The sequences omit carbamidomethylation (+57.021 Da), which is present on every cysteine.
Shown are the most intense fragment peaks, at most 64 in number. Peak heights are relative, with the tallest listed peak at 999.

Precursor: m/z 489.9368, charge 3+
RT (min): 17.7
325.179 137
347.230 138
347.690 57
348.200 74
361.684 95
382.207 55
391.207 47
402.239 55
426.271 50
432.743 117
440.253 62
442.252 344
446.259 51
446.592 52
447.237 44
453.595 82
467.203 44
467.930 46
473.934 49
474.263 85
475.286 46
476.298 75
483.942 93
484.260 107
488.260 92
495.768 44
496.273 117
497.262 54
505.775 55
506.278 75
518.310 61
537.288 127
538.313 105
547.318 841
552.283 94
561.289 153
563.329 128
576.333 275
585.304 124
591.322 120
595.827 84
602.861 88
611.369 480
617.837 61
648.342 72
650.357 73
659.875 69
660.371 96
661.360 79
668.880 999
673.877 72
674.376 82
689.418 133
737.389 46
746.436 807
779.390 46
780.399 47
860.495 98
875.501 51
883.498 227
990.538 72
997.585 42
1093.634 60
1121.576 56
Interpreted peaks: {"y3": 347.230, "internal PIH": 348.200, "b6 2+": 361.684, "y8 2+": 442.252, "y12 3+": 446.259, "y12 3+ 13C": 446.592, "y4": 475.286, "internal KPIH": 476.298, "parent-NH3 3+": 484.260, "b9-H2O 2+": 488.260, "b9 2+": 497.262, "internal PIHGI": 518.310, "y10-H2O 2+": 538.313, "y10 2+": 547.318, "b10-H2O 2+": 552.283, "b10 2+": 561.289, "y5": 576.333, "b5": 585.304, "y11-NH3 2+": 602.861, "y11 2+": 611.369, "b11 2+": 617.837, "y12-H2O 2+": 659.875, "y12-NH3 2+": 660.371, "y12 2+": 668.880, "y6": 689.418, "y7": 746.436, "b7": 779.390, "y8": 883.498, "y10": 1093.634, "b10": 1121.576}
Top hit: MDKPIHGITQISK, very high
Calculated mass: 1466.7915 Da | Intensity explained: 70% | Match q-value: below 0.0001 | Observed mass: 1466.789 Da | Order taken from the database: P4-I5, S12-K13

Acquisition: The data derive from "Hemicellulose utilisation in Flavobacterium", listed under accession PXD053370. Biological source: Flavobacterium sp. F52. Sample details: material: whole cells; medium: minimal A medium with glucose. Enzyme: trypsin. MS instrument: Orbitrap Fusion.